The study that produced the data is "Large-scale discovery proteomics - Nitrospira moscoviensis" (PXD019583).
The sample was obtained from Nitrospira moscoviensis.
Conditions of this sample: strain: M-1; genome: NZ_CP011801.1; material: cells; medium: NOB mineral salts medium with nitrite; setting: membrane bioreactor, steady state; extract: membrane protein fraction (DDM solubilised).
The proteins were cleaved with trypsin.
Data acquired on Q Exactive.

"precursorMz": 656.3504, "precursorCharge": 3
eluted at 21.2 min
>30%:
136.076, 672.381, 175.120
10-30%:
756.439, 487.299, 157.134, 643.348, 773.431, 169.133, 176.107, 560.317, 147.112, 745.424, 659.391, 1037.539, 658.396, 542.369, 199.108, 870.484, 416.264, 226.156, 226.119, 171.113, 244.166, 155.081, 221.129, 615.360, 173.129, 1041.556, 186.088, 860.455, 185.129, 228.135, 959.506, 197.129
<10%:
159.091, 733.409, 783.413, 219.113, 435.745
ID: YSIKATVYGGGPTGQAGALR (0.90)
Mods: none
Monoisotopic mass: 1966.0272 Da
Mass error: +1.1 ppm
Cleavages seen: 8 of 19
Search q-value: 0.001
Taxon: Nitrospira moscoviensis
Neutral mass: 1966.029 Da
Residues the ladder does not order: Y1-Y8, G17-L19
Identified fragments: 136.08 is Imm-Y; 155.08 is int. GP; 157.13 is int. AL-CO; 171.11 is int. PT-CO; 175.12 is y1; 185.13 is int. AL; 186.09 is int. GQ; 199.11 is int. PT; 416.26 is y4; 435.75 is y9++; 487.30 is y5; 615.36 is y6; 672.38 is y7; 745.42 is b7-H2O; 773.43 is y8; 870.48 is y9; 1041.56 is y12